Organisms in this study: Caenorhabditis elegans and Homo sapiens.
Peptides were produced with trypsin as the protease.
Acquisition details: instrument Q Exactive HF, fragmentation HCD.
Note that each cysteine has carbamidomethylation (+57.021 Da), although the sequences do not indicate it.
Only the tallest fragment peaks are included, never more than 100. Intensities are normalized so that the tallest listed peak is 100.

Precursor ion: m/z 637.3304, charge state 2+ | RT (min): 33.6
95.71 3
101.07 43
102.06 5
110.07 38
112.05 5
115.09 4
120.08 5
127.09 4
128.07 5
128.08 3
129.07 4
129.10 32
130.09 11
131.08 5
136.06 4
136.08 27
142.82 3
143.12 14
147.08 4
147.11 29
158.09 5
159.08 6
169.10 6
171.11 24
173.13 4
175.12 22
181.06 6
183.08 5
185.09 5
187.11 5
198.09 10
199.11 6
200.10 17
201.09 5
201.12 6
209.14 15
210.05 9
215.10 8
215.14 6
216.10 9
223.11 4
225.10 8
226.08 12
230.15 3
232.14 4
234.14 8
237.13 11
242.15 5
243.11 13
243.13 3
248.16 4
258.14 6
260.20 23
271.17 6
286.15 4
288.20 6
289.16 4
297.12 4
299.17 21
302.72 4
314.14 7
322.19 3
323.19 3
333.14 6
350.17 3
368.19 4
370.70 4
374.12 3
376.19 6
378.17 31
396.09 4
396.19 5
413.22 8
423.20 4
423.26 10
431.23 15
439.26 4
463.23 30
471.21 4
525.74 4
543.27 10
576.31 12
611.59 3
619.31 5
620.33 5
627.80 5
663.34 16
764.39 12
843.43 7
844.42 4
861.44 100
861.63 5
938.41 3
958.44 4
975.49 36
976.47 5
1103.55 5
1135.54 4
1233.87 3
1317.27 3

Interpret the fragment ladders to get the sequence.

A neutral mass of 1272.646 Da follows from the precursor at m/z 637.3304 with charge 2+.

y series (read from the C-terminus; start 19.018, water plus a proton):
y1 175.12: +156.10 = R
y2 232.14: +57.02 = G
y3 289.16: +57.02 = G
y4 376.19: +87.03 = S
y5 463.23: +87.04 = S
y6 576.31: +113.08 = L/I
y7 663.34: +87.03 = S
y8 764.39: +101.05 = T
y9 861.44: +97.05 = P
y10 975.49: +114.05 = N
y11 1103.55: +128.06 = Q
Remainder from the last y ion to MH+: 170.10 = a gap (could be A + V, or G + L/I, in either order)

The b series goes from the N-terminus, and its starting value is a proton (1.007):
b2 171.11: +170.10 = a gap (could be A + V, or G + L/I, in either order)
b3 299.17: +128.06 = Q
b4 413.22: +114.05 = N

Together the steps give [170.10 Da]QNPTSLSSGGR, with each open stretch written as its mass. L stands for leucine or isoleucine, which have the same mass.

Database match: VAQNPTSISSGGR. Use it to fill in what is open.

170.10 = VA (calculated 170.106)
Peptide mass: 1272.642 Da (calculated).

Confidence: 99%
Marked peaks:
mz,ion
861.44,y(9)
101.07,imm Q
975.49,y(10)
463.23,y(5)
171.11,b(2)
175.12,y(1)
299.17,b(3)
663.34,y(7)
431.23,y(9)(2+)
143.12,a(2)
576.31,y(6)
764.39,y(8)
543.27,y(11)-H2O(2+)
413.22,b(4)
314.14,int AQN
843.43,y(9)-H2O
376.19,y(4)
271.17,a(3)
396.19,b(4)-NH3
158.09,y(1)-NH3
1103.55,y(11)
232.14,y(2)
844.42,y(9)-NH3
289.16,y(3)